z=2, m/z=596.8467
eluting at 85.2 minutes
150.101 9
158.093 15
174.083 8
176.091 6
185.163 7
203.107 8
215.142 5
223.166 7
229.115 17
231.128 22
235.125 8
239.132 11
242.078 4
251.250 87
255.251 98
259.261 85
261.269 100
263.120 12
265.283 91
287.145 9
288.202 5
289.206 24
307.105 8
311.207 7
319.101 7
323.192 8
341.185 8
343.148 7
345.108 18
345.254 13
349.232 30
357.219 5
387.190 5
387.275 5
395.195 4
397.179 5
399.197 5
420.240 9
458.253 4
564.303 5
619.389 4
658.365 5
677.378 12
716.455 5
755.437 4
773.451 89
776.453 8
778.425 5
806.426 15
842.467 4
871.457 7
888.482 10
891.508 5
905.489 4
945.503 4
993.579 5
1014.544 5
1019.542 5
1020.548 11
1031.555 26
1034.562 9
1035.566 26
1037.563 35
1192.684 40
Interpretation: (tmtpro)-DLGSELVR, probability 80% or (tmtpro)-DLGSEVLR, probability 5%
Precursor neutral mass: 1191.679 Da
Peaks accounted for under the best match:
mz,ion
387.275,y3
773.451,y7
420.240,b1
677.378,b4
806.426,b5
158.093,y1-NH3
755.437,y7-H2O
778.425,a5
1192.684,p

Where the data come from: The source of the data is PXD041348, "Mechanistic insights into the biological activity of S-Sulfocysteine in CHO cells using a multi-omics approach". Species of origin: Cricetulus griseus. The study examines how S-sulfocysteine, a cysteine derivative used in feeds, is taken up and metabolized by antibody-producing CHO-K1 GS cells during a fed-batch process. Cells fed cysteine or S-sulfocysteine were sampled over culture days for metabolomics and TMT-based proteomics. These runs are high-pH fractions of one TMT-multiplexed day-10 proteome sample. The digesting enzyme was trypsin. Instrument for these spectra: timsTOF Pro.